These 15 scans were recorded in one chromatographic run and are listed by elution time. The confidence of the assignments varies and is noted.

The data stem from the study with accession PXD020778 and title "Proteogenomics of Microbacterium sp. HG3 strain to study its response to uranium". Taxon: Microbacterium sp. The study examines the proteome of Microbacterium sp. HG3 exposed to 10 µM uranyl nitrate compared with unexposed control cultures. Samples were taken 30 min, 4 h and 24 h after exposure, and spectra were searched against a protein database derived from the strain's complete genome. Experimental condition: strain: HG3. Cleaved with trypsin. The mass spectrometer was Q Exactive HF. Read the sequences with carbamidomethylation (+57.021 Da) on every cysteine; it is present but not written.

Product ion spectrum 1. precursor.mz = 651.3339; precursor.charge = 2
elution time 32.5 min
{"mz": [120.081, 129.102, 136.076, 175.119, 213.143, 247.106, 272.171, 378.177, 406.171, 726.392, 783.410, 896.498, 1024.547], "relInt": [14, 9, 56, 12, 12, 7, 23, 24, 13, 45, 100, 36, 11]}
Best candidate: GGYGAIGPGNSVPR
ID confidence: 0.90
Mods: none
Chemical formula: C56H88N18O18
Calculated monoisotopic mass: 1300.6524 Da
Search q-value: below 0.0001
Precursor neutral mass: 1300.653 Da
What each peak is: immonium Y = 136.08, y1 = 175.12, y2 = 272.17, a5 = 378.18, b5 = 406.17, y7 = 726.39, y8 = 783.41, y9 = 896.50, y11 = 1024.55

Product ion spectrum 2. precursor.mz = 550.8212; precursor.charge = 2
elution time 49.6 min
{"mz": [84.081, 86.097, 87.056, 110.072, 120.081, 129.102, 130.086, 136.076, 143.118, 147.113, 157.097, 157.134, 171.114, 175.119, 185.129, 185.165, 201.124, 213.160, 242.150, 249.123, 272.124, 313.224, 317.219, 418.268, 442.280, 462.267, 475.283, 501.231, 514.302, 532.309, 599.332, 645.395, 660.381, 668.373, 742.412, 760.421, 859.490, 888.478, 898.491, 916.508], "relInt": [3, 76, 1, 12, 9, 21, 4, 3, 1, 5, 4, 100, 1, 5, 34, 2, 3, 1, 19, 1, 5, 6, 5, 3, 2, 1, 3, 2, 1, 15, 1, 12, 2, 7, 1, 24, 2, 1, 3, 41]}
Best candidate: AIGVDIGGTGIK
ID confidence: 0.99
Mods: none
Chemical formula: C48H85N13O16
Calculated monoisotopic mass: 1099.6237 Da
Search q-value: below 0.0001
Precursor neutral mass: 1099.628 Da
What each peak is: immonium K-NH3 = 84.08, immonium L/I = 86.10, y1-H2O = 129.10, y1-NH3 = 130.09, int(IG-CO) = 143.12, y1 = 147.11, int(GV) = 157.10, a2 = 157.13, int(IG) = 171.11, b2 = 185.13, b3 = 242.15, int(GVD) = 272.12, y3 = 317.22, y4 = 418.27, y5 = 475.28, y6-H2O = 514.30, y6 = 532.31, y7 = 645.40, y8-H2O = 742.41, y8 = 760.42, y9 = 859.49, y10 = 916.51

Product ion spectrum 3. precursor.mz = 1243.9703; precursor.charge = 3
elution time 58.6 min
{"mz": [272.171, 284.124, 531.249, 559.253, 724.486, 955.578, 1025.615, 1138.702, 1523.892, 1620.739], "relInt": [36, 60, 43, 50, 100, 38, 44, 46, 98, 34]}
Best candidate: AGFPDAPLTVDETHVDETPNTPSTVIATEPVKKPR
ID confidence: 0.60
Competing matches: other (prob. 0.40)
Precursor neutral mass: 3728.889 Da
What each peak is: y2 = 272.17, int(PDA) = 284.12, b6 = 559.25, y6 = 724.49, y9 = 1025.62, y10 = 1138.70

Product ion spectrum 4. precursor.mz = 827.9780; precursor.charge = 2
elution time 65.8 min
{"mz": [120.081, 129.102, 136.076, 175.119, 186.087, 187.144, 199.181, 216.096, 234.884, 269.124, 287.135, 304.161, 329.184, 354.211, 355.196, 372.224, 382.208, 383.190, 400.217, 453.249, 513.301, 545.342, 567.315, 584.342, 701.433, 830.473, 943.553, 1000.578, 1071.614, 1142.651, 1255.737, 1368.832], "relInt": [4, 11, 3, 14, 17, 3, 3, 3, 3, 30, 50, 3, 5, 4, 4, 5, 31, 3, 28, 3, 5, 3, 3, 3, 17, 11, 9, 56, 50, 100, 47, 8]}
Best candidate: ANTLIAAGLEGVKLER
ID confidence: 0.99
Mods: none
Chemical formula: C72H127N21O23
Calculated monoisotopic mass: 1653.9414 Da
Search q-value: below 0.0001
Precursor neutral mass: 1653.941 Da
What each peak is: y1 = 175.12, b2 = 186.09, int(NT) = 216.10, b3-H2O = 269.12, b3 = 287.14, y2 = 304.16, int(NTL) = 329.18, a4 = 372.22, b4-H2O = 382.21, b4-NH3 = 383.19, b4 = 400.22, b5 = 513.30, y4 = 545.34, b6-NH3 = 567.32, b6 = 584.34, y6 = 701.43, y7 = 830.47, y8 = 943.55, y9 = 1000.58, y10 = 1071.61, y11 = 1142.65, y12 = 1255.74, y13 = 1368.83

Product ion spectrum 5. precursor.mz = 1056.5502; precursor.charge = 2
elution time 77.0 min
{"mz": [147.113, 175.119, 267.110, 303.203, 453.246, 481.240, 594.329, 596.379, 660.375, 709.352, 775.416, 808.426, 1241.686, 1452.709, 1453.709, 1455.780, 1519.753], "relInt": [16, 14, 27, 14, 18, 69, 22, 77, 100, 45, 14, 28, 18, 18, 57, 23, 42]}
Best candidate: TLEHLDVSLETVDPIM(ox)GVK
ID confidence: 0.90
Mods: oxidation on M16
Chemical formula: C92H154N22O32S
Calculated monoisotopic mass: 2111.0820 Da
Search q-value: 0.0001
Precursor neutral mass: 2111.086 Da
What each peak is: y1 = 147.11, int(EH) = 267.11, y3 = 303.20, a4 = 453.25, b4 = 481.24, b5 = 594.33, y6-CH4SO = 596.38, y6 = 660.38, b6 = 709.35, b7 = 808.43, b13 = 1452.71

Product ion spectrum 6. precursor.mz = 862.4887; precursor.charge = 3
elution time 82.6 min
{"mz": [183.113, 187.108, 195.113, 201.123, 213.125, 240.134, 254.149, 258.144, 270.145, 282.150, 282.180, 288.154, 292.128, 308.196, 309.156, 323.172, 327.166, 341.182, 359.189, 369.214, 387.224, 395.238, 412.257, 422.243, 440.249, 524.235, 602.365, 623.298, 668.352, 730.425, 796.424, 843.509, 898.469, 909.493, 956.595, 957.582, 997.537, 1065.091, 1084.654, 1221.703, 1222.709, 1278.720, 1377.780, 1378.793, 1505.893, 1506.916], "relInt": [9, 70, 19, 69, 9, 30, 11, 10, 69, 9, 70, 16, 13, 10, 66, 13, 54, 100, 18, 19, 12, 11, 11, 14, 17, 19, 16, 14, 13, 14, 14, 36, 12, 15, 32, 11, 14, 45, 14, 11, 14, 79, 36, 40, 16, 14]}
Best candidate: VSLSAPPAEEVKVGHQILQSLNLR
ID confidence: 0.90
Mods: none
Chemical formula: C114H193N33O35
Calculated monoisotopic mass: 2584.4337 Da
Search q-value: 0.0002
Precursor neutral mass: 2584.444 Da
What each peak is: b2 = 187.11, int(SLS-H2O) = 270.15, b3-H2O = 282.18, int(SLS) = 288.15, b4-H2O = 369.21, b4 = 387.22, b5-H2O = 440.25, int(PPAEE) = 524.24, y5 = 602.37, y6 = 730.43, y7 = 843.51, y8 = 956.60, y9 = 1084.65, y10 = 1221.70, y10 M+1 = 1222.71, y11 = 1278.72, y12 = 1377.78, y12 M+1 = 1378.79, y13 = 1505.89

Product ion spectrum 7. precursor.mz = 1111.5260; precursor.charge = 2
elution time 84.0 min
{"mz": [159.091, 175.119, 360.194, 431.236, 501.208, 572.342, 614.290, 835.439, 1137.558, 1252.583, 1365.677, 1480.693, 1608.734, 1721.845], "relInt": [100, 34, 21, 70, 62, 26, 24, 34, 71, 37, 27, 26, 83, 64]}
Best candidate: GDAWAIQDLDSTNGTFVAGQR
ID confidence: 0.99
Mods: none
Chemical formula: C95H144N28O34
Calculated monoisotopic mass: 2221.0400 Da
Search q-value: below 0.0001
Precursor neutral mass: 2221.037 Da
What each peak is: immonium W = 159.09, y1 = 175.12, y3 = 360.19, y4 = 431.24, b5 = 501.21, b6 = 614.29, y8 = 835.44, y11 = 1137.56, y12 = 1252.58, y13 = 1365.68, y14 = 1480.69, y15 = 1608.73, y16 = 1721.85

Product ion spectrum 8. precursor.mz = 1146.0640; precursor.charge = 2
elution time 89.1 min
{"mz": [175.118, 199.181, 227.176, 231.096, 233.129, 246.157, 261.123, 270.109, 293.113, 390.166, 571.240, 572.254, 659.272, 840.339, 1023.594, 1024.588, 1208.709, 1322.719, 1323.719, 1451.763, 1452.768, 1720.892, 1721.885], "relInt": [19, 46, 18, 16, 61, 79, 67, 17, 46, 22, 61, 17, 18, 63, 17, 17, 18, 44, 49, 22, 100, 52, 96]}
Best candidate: LRIEPTDVVAIDEPGDPYEY
ID confidence: 0.60
Competing matches: other (prob. 0.40)
Precursor neutral mass: 2290.113 Da
What each peak is: int(PGD) = 270.11, y2-H2O = 293.11, int(PYE) = 390.17, y4 = 571.24, y7 = 840.34, b9 = 1023.59, b12 = 1322.72, b12 M+1 = 1323.72, b13 = 1451.76, b16 = 1720.89, b16 M+1 = 1721.89

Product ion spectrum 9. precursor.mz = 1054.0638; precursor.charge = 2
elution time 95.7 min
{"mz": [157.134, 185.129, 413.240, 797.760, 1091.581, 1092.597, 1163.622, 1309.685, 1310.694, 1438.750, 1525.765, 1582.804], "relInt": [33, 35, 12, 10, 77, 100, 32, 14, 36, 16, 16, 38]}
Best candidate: AIIDLGSGAFAPGQTYVALSR
ID confidence: 0.60
Competing matches: other (prob. 0.40)
Precursor neutral mass: 2106.113 Da
What each peak is: a2 = 157.13, b2 = 185.13, b4 = 413.24, y10 = 1091.58, y12 = 1309.69

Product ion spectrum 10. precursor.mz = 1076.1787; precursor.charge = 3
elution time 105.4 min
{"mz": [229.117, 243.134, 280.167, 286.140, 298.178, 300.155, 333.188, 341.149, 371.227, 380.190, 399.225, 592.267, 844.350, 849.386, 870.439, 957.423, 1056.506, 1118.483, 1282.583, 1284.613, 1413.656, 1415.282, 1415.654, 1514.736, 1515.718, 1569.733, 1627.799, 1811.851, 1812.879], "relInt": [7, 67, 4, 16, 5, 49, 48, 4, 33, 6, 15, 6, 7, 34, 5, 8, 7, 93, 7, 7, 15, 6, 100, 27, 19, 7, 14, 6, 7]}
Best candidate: LEGVEDLDAYDIEHIVPTVPGDAWSGDGTR
ID confidence: 0.90
Mods: none
Chemical formula: C141H212N36O51
Calculated monoisotopic mass: 3225.5102 Da
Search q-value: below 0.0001
Precursor neutral mass: 3225.514 Da
What each peak is: int(VE) = 229.12, b2 = 243.13, int(VPT-H2O) = 280.17, int(EGV) = 286.14, int(VPT) = 298.18, b3 = 300.16, y3 = 333.19, a4 = 371.23, int(IEH) = 380.19, b4 = 399.23, y6 = 592.27, y8 = 849.39, y11 = 1118.48, y14 = 1415.65, y15 = 1514.74, y16 = 1627.80, b16 = 1811.85

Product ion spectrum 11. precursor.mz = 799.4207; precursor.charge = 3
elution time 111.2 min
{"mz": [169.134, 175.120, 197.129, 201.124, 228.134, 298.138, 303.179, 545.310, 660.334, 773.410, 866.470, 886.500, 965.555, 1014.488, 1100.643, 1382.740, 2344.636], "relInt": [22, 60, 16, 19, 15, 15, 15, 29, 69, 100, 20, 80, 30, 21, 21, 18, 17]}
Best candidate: ADPVGFVEQAPNATLLIDELQR
ID confidence: 0.90
Mods: none
Chemical formula: C106H170N28O35
Calculated monoisotopic mass: 2395.2383 Da
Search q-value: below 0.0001
Precursor neutral mass: 2395.240 Da
What each peak is: int(PV-CO) = 169.13, y1 = 175.12, int(PV) = 197.13, y2 = 303.18, y4 = 545.31, y5 = 660.33, y6 = 773.41, y7 = 886.50, b10 = 1014.49, y9 = 1100.64, y12 = 1382.74

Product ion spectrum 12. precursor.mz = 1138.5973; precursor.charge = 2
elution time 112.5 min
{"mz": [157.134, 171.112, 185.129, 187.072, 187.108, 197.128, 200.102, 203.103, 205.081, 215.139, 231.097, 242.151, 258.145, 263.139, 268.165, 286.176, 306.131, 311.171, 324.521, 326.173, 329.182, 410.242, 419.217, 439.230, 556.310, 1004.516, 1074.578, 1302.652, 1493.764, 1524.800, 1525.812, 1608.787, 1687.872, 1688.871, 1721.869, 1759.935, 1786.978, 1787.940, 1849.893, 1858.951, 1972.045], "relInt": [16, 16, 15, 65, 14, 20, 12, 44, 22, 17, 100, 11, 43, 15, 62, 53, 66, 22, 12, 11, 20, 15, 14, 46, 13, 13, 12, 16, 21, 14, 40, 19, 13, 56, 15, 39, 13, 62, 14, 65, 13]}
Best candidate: VSVAAGALDGLLDRDAYVALTEG
ID confidence: 0.90
Mods: none
Chemical formula: C99H162N26O35
Calculated monoisotopic mass: 2275.1696 Da
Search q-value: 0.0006
Precursor neutral mass: 2275.180 Da
What each peak is: y2-H2O = 187.07, b2 = 187.11, int(AAG) = 200.10, y2 = 205.08, int(VAA) = 242.15, int(SVA) = 258.15, b3-H2O = 268.17, b3 = 286.18, y3 = 306.13, int(SVAA) = 329.18, b5-H2O = 410.24, y4 = 419.22, b7 = 556.31, b16 = 1524.80, b17 = 1687.87

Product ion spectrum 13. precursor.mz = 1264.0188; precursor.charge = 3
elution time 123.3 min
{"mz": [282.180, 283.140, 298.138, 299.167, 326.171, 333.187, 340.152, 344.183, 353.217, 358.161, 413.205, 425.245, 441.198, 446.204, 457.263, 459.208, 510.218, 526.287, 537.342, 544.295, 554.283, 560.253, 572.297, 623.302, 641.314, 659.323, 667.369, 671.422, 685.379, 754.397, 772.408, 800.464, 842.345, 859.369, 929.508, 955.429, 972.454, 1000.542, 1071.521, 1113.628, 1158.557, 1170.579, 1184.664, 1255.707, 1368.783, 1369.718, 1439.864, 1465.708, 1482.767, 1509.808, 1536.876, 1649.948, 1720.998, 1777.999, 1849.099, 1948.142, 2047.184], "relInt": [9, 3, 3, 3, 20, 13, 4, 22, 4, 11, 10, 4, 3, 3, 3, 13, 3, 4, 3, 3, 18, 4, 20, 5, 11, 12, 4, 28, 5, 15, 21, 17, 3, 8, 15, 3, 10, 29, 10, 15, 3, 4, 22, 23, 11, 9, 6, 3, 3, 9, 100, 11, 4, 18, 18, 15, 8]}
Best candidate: LTELDLSPANYNGGGQIVVAGALPALAALAEEPLKGTR
ID confidence: 0.99
Mods: none
Chemical formula: C168H277N45O54
Calculated monoisotopic mass: 3789.0313 Da
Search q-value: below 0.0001
Precursor neutral mass: 3789.035 Da
What each peak is: int(ALP) = 282.18, int(PAN) = 283.14, b3-H2O = 326.17, y3 = 333.19, int(ELD-H2O) = 340.15, b3 = 344.18, int(ALPA) = 353.22, int(ELD) = 358.16, int(DLSP) = 413.21, int(PANY) = 446.20, b4 = 457.26, int(TELD) = 459.21, int(PALAAL) = 537.34, a5 = 544.30, b5-H2O = 554.28, b5 = 572.30, b6-H2O = 667.37, y6 = 671.42, b6 = 685.38, b7-H2O = 754.40, b7 = 772.41, y7 = 800.46, y8 = 929.51, y9 = 1000.54, y10 = 1113.63, y11 = 1184.66, y12 = 1255.71, y13 = 1368.78, y31(2+) = 1509.81, y15 = 1536.88, y16 = 1649.95, y17 = 1721.00, y18 = 1778.00, y20 = 1948.14, y21 = 2047.18

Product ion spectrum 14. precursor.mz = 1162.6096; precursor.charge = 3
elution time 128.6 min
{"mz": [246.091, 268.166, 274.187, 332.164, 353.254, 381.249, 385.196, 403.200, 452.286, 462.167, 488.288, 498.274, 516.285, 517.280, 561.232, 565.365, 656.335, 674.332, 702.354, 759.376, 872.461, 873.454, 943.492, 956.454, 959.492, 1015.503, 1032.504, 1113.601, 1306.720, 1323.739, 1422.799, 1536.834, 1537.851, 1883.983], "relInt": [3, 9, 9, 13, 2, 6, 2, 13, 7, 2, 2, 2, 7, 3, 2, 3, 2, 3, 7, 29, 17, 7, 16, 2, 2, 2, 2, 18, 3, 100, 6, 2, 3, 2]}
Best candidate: TMVALGTDSGVATTALLTDMNVPLGLAIGNANEVR
ID confidence: 0.90
Mods: none
Chemical formula: C148H253N41O51S2
Calculated monoisotopic mass: 3484.7906 Da
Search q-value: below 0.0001
Precursor neutral mass: 3484.807 Da
What each peak is: int(MN) = 246.09, int(PLG) = 268.17, y2 = 274.19, b3 = 332.16, int(PLGL) = 381.25, b4-H2O = 385.20, b4 = 403.20, int(PLGLA) = 452.29, int(TDMN) = 462.17, a5 = 488.29, b5-H2O = 498.27, b5 = 516.29, y4 = 517.28, b7-H2O = 656.34, y6 = 702.35, y7 = 759.38, y8 = 872.46, y9 = 943.49, b11 = 1032.50, y11 = 1113.60, y13-NH3 = 1306.72, y13 = 1323.74, y14 = 1422.80, y15 = 1536.83, y18 = 1883.98

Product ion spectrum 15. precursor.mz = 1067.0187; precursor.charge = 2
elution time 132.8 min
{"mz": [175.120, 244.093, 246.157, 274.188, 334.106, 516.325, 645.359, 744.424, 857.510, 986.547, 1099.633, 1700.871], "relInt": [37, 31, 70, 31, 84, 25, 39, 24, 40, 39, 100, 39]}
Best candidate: SDMVDDEEILELVELEVR
ID confidence: 0.99
Mods: none
Chemical formula: C90H149N21O36S
Calculated monoisotopic mass: 2132.0195 Da
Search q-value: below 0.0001
Precursor neutral mass: 2132.023 Da
What each peak is: y1 = 175.12, y2 = 274.19, b3 = 334.11, y5 = 645.36, y6 = 744.42, y7 = 857.51, y8 = 986.55, y9 = 1099.63, y14 = 1700.87